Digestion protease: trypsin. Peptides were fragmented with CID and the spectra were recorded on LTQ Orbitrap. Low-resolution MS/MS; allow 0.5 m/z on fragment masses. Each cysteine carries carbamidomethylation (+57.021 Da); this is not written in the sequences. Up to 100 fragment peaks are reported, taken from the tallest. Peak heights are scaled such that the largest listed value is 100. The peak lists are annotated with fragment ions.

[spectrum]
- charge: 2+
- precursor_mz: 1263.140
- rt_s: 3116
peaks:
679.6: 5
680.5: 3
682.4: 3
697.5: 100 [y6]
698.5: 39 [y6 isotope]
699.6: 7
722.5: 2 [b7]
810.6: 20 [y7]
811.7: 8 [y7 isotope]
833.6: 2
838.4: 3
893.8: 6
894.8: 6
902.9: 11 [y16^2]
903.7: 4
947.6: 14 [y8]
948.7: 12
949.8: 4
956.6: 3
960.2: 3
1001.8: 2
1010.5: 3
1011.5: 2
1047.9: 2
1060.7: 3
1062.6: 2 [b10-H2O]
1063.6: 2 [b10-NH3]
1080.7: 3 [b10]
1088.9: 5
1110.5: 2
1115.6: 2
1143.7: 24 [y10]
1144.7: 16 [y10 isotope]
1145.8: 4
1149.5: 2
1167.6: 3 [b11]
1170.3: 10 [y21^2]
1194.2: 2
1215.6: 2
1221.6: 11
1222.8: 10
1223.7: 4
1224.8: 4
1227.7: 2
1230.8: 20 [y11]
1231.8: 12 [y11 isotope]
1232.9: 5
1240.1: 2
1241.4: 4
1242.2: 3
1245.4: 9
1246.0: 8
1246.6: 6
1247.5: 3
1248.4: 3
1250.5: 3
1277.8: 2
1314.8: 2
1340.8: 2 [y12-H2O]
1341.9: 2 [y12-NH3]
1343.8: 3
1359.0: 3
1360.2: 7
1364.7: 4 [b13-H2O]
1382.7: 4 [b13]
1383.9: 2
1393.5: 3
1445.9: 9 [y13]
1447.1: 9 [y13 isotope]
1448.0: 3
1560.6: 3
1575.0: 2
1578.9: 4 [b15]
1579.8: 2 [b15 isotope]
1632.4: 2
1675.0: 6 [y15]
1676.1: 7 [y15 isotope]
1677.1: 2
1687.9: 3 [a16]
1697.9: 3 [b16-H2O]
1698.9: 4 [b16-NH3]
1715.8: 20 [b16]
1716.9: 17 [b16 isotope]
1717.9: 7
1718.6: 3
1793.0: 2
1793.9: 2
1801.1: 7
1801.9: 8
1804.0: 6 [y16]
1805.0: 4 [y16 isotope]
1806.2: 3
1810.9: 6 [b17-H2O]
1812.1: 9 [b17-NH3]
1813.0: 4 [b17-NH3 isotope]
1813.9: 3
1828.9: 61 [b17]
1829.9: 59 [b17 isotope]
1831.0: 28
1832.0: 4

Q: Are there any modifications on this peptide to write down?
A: No, none to report.

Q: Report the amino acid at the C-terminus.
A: R (arginine).

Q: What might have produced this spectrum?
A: {"SVYGVTDETQSQSPVHIPSQPIR": "99%"}

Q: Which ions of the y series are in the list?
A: y6, y7, y8, y10, y11, y13, y15, y16 and y21.